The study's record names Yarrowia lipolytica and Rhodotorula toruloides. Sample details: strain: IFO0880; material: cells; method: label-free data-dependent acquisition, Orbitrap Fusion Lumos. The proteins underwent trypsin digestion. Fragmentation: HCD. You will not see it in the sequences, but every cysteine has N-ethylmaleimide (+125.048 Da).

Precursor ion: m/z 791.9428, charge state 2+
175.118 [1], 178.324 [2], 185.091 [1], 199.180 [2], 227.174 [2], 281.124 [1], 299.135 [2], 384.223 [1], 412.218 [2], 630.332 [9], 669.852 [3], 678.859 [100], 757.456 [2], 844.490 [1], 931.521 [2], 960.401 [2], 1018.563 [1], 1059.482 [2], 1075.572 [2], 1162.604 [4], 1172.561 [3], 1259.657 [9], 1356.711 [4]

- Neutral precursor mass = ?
  That works out to 1581.871 Da: (m/z − 1.00728) × 2.

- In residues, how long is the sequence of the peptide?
  Residue count: 16.

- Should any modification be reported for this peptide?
  No modifications to list.

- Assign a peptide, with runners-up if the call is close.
  ILPPSGSSSPLSTALR
Reliability: 99%
Could also be: none in contention

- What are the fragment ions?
  175.118,y(1)+
185.091,internal-PS
199.180,a(2)+
227.174,b(2)+
630.332,y(13)++
669.852,y(14)-H2O++
678.859,y(14)++
757.456,y(7)+
844.490,y(8)+
931.521,y(9)+
1075.572,y(11)+
1162.604,y(12)+
1259.657,y(13)+
1356.711,y(14)+

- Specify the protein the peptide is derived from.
  Proteasome assembly chaperone 2 (RHTO0S_10e02784g, A0A061B4Z2, Rhodotorula toruloides), residues 146 to 161 (not unique: other genes encoding it, 1).

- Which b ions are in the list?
  b2.

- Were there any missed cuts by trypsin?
  It has none.

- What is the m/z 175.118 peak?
  The signal at m/z 175.118 corresponds to y(1)+, namely the last residue (R), charge 1+.